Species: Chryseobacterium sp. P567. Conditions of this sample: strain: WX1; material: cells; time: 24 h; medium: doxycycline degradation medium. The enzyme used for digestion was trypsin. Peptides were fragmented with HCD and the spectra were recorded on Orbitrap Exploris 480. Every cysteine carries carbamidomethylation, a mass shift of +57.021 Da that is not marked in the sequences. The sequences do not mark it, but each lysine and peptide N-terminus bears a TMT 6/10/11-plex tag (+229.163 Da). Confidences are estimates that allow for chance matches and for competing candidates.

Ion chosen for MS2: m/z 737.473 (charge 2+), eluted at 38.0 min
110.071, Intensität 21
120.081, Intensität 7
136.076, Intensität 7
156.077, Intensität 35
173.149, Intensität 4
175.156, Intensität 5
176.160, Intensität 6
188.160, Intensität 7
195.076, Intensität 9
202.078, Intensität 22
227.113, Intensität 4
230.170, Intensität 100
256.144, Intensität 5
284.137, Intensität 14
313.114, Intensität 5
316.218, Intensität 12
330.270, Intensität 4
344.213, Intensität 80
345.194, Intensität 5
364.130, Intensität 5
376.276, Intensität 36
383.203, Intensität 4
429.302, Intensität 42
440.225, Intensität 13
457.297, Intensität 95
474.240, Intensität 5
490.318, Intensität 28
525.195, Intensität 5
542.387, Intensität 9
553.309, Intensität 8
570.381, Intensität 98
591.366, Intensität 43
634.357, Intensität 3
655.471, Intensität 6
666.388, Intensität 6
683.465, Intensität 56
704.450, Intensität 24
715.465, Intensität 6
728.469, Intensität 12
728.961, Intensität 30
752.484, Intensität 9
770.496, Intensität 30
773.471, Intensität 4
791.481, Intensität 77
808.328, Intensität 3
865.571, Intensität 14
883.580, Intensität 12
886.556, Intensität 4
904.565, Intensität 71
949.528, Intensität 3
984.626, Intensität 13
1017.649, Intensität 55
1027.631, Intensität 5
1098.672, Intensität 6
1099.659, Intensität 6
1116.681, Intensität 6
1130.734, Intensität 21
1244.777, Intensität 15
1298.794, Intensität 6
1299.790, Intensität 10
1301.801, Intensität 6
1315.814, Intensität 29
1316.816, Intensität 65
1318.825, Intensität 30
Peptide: NIIISLTNK (secure)
Modifications: only the fixed ones
Monoisotopic mass: 1472.9332 Da
Matched intensity: 71%
Backbone bonds with an ion: 8 of 8
Precursor neutral mass: 1472.931 Da
Order taken from the database: none
Annotated peaks: whole tag 230.170 | a1 316.218 | b1 344.213 | y1 376.276 | a2 429.302 | b2 457.297 | y2 490.318 | a3 542.387 | b3 570.381 | y3 591.366 | a4 655.471 | b4 683.465 | y4 704.450 | prec-H2O 2+ 728.469 | prec-NH3 2+ 728.961 | b5-H2O 752.484 | b5 770.496 | y5-H2O 773.471 | y5 791.481 | b6-H2O 865.571 | b6 883.580 | y6-H2O 886.556 | y6 904.565 | b7 984.626 | y7 1017.649 | b8 1098.672 | y8 1130.734